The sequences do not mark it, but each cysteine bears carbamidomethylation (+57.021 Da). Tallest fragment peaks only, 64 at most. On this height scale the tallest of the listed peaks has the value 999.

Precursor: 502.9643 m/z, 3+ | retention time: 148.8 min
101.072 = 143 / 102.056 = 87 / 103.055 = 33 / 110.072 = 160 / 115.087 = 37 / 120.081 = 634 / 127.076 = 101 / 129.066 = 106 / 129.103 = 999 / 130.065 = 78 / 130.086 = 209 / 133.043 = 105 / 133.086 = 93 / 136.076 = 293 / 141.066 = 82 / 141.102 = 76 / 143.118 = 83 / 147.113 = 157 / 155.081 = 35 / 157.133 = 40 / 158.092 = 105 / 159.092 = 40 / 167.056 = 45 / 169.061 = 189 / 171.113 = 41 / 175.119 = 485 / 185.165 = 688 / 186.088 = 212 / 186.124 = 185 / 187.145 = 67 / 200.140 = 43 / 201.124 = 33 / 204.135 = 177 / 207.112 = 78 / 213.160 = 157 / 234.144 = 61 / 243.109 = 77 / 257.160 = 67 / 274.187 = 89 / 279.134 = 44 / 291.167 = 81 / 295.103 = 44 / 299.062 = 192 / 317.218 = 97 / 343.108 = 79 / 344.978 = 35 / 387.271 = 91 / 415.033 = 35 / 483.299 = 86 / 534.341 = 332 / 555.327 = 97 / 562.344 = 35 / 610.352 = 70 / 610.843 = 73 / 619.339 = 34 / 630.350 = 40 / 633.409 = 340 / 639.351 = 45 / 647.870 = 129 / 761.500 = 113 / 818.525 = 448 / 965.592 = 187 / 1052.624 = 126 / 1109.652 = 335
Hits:
  VLGQGSFGKVFLVR: 0.99
Modified residues: none
Monoisotopic mass: 1505.8718 Da
Precursor error: -0.5 ppm
Intensity explained: 57%
Bond coverage: 11 of 13
Order not shown by the fragments: V1-L2, G3-Q4
What each peak is: 175.119 is y1; 274.187 is y2; 387.271 is y3; 534.341 is y4; 633.409 is y5; 761.500 is y6; 818.525 is y7; 965.592 is y8; 483.299 is y8^2+; 1052.624 is y9; 1109.652 is y10; 555.327 is y10^2+; 647.870 is y12^2+; 213.160 is b2; 158.092 is y1-NH3; 257.160 is y2-NH3; 610.352 is y11-H2O^2+; 610.843 is y11-NH3^2+; 639.351 is y12-NH3^2+; 185.165 is a2; 143.118 is int LG-CO; 171.113 is int LG; 186.088 is int GQ; 186.124 is int GK; 243.109 is int GQG; 101.072 is Imm-Q; 120.081 is Imm-F

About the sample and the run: Taxon: Homo sapiens. Protease used: trypsin. Peptides were fragmented with HCD.